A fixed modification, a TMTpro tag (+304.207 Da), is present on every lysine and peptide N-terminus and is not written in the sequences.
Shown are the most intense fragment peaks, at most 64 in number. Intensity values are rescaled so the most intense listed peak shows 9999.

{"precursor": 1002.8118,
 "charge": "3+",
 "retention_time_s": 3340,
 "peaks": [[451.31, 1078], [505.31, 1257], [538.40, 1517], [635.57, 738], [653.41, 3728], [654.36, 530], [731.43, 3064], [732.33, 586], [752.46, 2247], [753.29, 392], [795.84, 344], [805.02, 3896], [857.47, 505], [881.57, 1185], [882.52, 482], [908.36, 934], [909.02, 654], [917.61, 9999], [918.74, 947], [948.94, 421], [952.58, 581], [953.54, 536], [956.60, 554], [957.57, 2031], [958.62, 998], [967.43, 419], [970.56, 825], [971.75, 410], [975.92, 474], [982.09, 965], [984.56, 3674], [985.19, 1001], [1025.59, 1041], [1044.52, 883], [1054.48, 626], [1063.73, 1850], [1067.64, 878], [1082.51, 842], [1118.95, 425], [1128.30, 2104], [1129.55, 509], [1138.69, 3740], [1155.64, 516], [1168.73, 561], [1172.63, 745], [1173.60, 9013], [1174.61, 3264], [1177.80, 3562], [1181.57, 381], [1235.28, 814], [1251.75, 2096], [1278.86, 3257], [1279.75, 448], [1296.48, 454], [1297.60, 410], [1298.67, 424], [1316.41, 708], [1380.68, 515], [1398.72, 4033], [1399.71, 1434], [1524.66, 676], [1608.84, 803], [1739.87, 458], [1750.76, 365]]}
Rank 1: AEPEPESEPQPDEEADAEVDSK, 99%
PTMs: only the fixed ones
Elemental formula: C114[13C]14H198N26[15N]4O52
Theoretical neutral mass: 3005.4122 Da
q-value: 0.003
Precursor neutral mass: 3005.414 Da
Order not shown by the fragments: P3-E4, P5-E6, P9-Q10, P11-E13, E14-A15
Labelled peaks: y_14(2+) at 917.61, b_8 at 1173.60, b_10 at 1398.72, y_12(2+) at 805.02, y_8 or y_18(2+) at 1138.69, y_3 at 653.41, b_19(2+) at 1177.80, b_8 iso1 at 1174.61, b_21(2+) at 1278.86, b_4 at 731.43, y_4 at 752.46, b_18(2+) at 1128.30, y_20(2+) at 1251.75, b_6 at 957.57, b_17(2+) at 1063.73, y_2 at 538.40, b_10 iso1 at 1399.71, b_2 at 505.31, y_5 at 881.57, y_1 at 451.31, y_16(2+) at 1025.59, b_6 iso1 at 958.62, y_15(2+) at 982.09, b_7 at 1044.52, y_7 at 1067.64, b_15(2+) at 970.56, b_20(2+) at 1235.28, y_12 at 1608.84, y_21(2+) at 1316.41, b_17-18(2+) at 1054.48, b_4 iso1 at 732.33, y_6 at 952.58, b_19-18(2+) at 1168.73, y_3 iso1 at 654.36, b_8-18 at 1155.64, b_10-18 at 1380.68, y_18-18(2+) at 1129.55, y_5 iso1 at 882.52, b_13 at 1739.87, b_18-18(2+) at 1118.95, y_4 iso1 at 753.29

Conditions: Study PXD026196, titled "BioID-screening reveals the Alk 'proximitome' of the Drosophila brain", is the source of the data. Organism(s): Drosophila melanogaster. Sample conditions: material: larval brain; extract: streptavidin pull-down of biotinylated proteins. Proteolysis: trypsin. The peptide ions were fragmented by CID; the mass spectrometer was Orbitrap Fusion Lumos. The fragment scans are low resolution (about ±0.5 m/z).